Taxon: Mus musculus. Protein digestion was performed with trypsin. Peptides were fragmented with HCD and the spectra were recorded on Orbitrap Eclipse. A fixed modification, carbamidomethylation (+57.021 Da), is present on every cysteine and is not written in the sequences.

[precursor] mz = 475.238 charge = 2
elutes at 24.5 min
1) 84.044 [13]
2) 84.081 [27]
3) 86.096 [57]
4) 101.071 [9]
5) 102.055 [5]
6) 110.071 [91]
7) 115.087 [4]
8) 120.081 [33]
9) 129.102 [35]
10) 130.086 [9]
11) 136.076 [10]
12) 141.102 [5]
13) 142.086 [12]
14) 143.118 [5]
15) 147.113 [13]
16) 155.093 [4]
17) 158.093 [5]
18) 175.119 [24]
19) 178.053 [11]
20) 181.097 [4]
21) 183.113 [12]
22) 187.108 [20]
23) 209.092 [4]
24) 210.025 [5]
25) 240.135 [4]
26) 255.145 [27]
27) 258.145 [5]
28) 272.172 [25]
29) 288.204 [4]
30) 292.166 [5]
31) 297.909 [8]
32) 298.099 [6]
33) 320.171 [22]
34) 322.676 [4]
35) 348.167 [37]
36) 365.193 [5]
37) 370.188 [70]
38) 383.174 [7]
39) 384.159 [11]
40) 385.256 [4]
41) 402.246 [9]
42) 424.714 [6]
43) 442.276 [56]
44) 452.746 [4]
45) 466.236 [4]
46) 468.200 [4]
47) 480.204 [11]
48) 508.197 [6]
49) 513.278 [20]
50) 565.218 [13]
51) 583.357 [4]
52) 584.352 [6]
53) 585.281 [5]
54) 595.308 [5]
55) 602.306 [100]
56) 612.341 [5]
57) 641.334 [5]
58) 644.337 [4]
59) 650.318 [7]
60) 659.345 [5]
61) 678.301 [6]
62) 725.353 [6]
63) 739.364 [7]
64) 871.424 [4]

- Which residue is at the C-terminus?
  Arginine (R)

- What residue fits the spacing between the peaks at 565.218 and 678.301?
  The match is leucine or isoleucine (L/I): gap 113.083, residue mass 113.084.

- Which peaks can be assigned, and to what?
  175.119 [y1], 272.172 [y2], 385.256 [y3], 442.276 [y4], 602.306 [y5], 739.364 [y6], 370.188 [y6^2+], 348.167 [b3], 508.197 [b4], 565.218 [b5], 678.301 [b6], 158.093 [y1-NH3], 255.145 [y2-NH3], 585.281 [y5-NH3], 84.044 [a1], 183.113 [a2], 320.171 [a3], 480.204 [a4], 466.236 [precursor-H2O^2+], 298.099 [int(HC)], 468.200 [int(HCGL)], 86.096 [L/I immonium], 101.071 [Q immonium], 110.071 [H immonium]

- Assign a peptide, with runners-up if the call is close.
  (pyro)-QVHCGLPR
ID confidence: near certain, 99%